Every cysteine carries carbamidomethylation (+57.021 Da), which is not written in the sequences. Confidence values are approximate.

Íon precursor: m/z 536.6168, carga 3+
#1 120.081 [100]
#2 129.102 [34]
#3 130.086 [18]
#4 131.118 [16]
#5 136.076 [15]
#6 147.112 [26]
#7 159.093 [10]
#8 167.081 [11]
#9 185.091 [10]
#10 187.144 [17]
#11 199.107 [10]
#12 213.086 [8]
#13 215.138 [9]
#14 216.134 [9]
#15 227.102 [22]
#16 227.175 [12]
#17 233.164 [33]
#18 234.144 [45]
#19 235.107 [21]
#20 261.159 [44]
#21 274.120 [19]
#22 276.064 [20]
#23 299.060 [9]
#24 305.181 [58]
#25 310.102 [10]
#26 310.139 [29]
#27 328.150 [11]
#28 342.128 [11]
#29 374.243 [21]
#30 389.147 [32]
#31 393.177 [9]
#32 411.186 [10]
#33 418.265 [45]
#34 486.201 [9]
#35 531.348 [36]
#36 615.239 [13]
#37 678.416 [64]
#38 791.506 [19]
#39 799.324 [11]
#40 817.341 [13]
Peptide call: LCDPETTLFLIASK
Estimated confidence: near certain
Mods: only the fixed ones
Elemental formula: C72H118N16O23S
Theoretical neutral mass: 1606.8276 Da
Error: +0.6 ppm
Explained intensity: 88%
Cleavages seen: 11 of 13
Stretches of unproven order: L1-C2
Annotation:
Imm-F	120.081
y6	678.416
y3	305.181
y4	418.265
y2	234.144
int LF	261.159
y5	531.348
y1-18	129.102
int LF-28	233.164
b3	389.147
int PET-18	310.139
y1	147.112
int PE	227.102
int LFL	374.243
int CD	276.064
b2	274.120
y7	791.506
y1-17	130.086
int TL-28	187.144
b7	817.341
b5	615.239
int LI	227.175
int PET	328.150
b7-18	799.324
int DPE	342.128
int DP-28	185.091
int PE-28	199.107
y2-18	216.134
b4	486.201
int TL	215.138
int DP	213.086

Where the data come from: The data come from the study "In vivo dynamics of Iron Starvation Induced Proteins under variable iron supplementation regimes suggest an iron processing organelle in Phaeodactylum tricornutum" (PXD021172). In terms of species, the sample is from Phaeodactylum tricornutum. Experimental condition: material: cells. Digestion enzyme: trypsin. MS instrument: Q Exactive Plus.